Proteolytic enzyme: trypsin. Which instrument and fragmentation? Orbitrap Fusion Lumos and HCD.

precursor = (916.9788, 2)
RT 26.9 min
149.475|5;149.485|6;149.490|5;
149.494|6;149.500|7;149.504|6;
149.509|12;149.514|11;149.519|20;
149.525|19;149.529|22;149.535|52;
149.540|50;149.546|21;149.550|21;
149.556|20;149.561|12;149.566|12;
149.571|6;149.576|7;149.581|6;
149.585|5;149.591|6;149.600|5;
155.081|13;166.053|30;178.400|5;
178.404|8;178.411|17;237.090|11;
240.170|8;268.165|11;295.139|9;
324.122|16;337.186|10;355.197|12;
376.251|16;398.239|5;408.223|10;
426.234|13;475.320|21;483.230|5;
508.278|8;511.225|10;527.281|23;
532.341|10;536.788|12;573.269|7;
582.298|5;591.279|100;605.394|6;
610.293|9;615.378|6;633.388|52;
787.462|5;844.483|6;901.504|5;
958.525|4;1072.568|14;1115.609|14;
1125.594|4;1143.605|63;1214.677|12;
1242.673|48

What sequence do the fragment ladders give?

For precursor m/z 916.9788 and charge 2+: neutral mass 1831.943 Da.

y ladder as read from the C-terminus, with water plus a proton (19.018) as the base:
y1 166.053: +147.035 = M(+15.99)
y2 237.090: +71.037 = A
y3 324.122: +87.032 = S
y? 591.279: +267.157 = residues not identified by this step
Delta (MH+ - last y): 1241.67 = residues not identified by this step

b ions: N-terminus first, starting mass one proton (1.007):
b1 376.251: +375.244 = A with the terminal +304.21
b2 475.320: +99.069 = V
b3 532.341: +57.021 = G
b4 633.388: +101.047 = T
b6 787.462: +154.074 = maybe G + P; order not shown
b7 844.483: +57.021 = G
b8 901.504: +57.021 = G
b9 958.525: +57.021 = G
b? 1072.568: +114.043 = possibly N, or G + G
b? 1143.605: +71.037 = A
b? 1242.673: +99.068 = V

That gives [TMTpro]-AVGT(154.074 Da)GGG(114.043 Da)AV(267.157 Da)SAM[Oxidation]; these steps do not settle the rest.

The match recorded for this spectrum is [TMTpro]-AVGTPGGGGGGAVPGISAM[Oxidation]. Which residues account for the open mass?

- PG: calculated 154.074, observed 154.074
- GG: calculated 114.043, observed 114.043
- PGI: calculated 267.158, observed 267.157
Its calculated mass is 1831.942 Da, and the precursor gives 1831.943.

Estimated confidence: 0.99
Peaks accounted for: 155.081 internal-PG | 166.053 y1 | 237.090 y2 | 268.165 internal-AVP | 324.122 y3 | 355.197 internal-VGTP | 376.251 b1 | 426.234 internal-PGISA | 475.320 b2 | 527.281 y6-CH4SO | 532.341 b3 | 573.269 y6-H2O | 591.279 y6 | 605.394 a4 | 615.378 b4-H2O | 633.388 b4 | 787.462 b6 | 844.483 b7 | 901.504 b8 | 958.525 b9 | 1072.568 b11 | 1115.609 a12 | 1125.594 b12-H2O | 1143.605 b12 | 1214.677 a13 | 1242.673 b13